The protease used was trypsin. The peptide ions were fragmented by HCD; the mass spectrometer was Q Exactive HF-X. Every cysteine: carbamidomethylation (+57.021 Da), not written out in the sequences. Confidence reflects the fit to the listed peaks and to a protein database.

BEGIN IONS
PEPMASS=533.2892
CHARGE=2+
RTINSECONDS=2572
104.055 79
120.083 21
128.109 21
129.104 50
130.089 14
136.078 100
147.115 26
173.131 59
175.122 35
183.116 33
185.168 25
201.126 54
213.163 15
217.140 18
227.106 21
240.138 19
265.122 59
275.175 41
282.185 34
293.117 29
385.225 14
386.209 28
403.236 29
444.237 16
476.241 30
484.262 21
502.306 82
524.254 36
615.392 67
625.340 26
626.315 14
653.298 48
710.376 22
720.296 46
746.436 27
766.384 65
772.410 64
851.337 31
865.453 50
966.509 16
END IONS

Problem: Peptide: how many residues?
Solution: 9 amino acid residues.

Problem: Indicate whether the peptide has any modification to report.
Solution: Modifications to report: none.

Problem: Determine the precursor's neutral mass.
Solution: The m/z less the proton mass (1.00728), all multiplied by 2, is 1064.564 Da.

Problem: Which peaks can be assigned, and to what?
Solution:
imm(Y) 136.078
a2 173.131
y1 175.122
b2-H2O 183.116
b2 201.126
b3-H2O 282.185
y4 524.254
y5 653.298
y6 766.384
y7 865.453
y8 966.509

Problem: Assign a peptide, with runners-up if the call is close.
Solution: VTVLEYADR
Confidence: 99%
Apparently also in the isolation window: KETMDDMMIVQGAK, 3+, precursor 532.93. Ions: y1 147.115, y3 275.175, y4 403.236, y5 502.306, y6 615.392, b6 720.296, y7 746.436, b7 851.337